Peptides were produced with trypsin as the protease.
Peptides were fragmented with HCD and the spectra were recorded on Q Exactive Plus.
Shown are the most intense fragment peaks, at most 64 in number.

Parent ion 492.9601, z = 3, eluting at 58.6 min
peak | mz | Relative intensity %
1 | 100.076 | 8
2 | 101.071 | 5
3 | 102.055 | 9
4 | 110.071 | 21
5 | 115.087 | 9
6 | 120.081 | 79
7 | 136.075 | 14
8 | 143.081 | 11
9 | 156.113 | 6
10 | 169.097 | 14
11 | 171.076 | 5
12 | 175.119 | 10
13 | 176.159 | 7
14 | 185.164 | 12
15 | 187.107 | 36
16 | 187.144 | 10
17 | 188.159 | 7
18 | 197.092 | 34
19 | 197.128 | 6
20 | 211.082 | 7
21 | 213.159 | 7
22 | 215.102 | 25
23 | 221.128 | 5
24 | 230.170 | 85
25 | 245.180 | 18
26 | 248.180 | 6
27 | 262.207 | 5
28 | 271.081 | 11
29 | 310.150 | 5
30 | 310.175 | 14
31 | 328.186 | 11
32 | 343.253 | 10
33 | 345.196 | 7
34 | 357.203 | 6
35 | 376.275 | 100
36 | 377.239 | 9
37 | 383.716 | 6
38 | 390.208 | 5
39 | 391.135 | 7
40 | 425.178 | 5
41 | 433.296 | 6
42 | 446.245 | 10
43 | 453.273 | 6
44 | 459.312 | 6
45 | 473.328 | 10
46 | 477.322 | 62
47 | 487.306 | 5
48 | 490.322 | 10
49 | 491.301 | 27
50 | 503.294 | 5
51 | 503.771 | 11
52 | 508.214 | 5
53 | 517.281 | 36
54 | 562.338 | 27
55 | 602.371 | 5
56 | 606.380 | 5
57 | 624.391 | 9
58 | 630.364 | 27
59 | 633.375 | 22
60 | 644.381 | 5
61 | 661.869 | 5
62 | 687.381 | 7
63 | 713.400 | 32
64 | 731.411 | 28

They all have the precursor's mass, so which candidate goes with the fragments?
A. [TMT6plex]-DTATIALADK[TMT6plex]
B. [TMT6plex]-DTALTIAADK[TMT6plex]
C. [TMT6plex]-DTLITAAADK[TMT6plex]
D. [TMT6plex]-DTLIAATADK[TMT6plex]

[TMT6plex]-DTALTIAADK[TMT6plex], option B.

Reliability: confident
Labelled peaks: 376.28: y(1), 491.30: y(2), 562.34: y(3), 633.38: y(4), 345.20: b(1), 446.25: b(2), 517.28: b(3), 630.36: b(4), 731.41: b(5), 713.40: b(5)-18, 602.37: a(4), 230.17: cleaved tag